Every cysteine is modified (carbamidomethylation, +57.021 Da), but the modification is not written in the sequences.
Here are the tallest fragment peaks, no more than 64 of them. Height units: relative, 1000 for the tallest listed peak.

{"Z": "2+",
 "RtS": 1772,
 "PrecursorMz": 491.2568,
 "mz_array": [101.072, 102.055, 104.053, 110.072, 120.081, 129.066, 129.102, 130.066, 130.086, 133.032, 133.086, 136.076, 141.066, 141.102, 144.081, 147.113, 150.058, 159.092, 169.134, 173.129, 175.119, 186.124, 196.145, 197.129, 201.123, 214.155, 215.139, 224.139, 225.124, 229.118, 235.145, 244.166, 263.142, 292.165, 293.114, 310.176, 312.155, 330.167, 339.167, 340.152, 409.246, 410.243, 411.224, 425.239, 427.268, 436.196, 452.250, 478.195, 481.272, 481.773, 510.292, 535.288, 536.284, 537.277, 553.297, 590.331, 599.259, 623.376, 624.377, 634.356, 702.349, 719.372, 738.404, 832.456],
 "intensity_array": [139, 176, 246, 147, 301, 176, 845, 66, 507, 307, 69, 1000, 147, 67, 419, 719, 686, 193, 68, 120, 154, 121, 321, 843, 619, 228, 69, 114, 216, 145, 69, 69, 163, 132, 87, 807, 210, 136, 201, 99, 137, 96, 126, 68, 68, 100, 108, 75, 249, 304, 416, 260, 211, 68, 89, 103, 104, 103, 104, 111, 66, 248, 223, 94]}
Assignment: KLGQYEIM 65%; or something unlisted 35%
Neutral mass: 980.499 Da
What each peak is: 150.058 is y1, 263.142 is y2, 427.268 is b4, 590.331 is b5, 719.372 is b6, 832.456 is b7, 410.243 is b4-NH3, 702.349 is b6-NH3, 101.072 is Q immonium, 102.055 is E immonium, 104.053 is M immonium, 136.076 is Y immonium

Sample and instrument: The biological source of the sample is Salmo salar. Sample conditions: material: blood serum. Digestion of the proteins employed trypsin. Spectra from Q Exactive, fragmentation method HCD.